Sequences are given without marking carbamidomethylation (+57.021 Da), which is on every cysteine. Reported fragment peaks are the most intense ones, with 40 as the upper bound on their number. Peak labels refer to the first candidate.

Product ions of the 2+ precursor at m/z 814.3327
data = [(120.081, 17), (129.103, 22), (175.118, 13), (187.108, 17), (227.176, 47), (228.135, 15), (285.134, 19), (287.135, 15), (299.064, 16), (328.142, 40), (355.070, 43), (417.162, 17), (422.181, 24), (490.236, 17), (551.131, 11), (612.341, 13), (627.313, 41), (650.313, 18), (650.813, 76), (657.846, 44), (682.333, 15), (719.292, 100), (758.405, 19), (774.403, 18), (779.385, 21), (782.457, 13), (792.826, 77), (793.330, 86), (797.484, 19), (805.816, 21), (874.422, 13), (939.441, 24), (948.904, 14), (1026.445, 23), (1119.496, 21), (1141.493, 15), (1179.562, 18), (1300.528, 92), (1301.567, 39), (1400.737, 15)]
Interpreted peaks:
y(11) 2+: 719.29
y(10): 1300.53
b(2): 328.14
y(3): 422.18
y(8): 1026.45
y(6): 779.39
prec-NH3 2+: 805.82
Imm-F: 120.08
y(5): 682.33
y(1): 175.12
Ranked matches: {"(+43.01)-FHCNSCPFLCSR": "99%"}
Precursor mass error: +1.1 ppm
Intensity explained: 31%
Bond coverage: 7 of 11
Order not fixed by the main ion series: C3-N4, S5-C6, F8-L9, C10-S11

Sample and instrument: Derived from Homo sapiens. Proteolysis was carried out with trypsin. MS2 fragmentation method: HCD.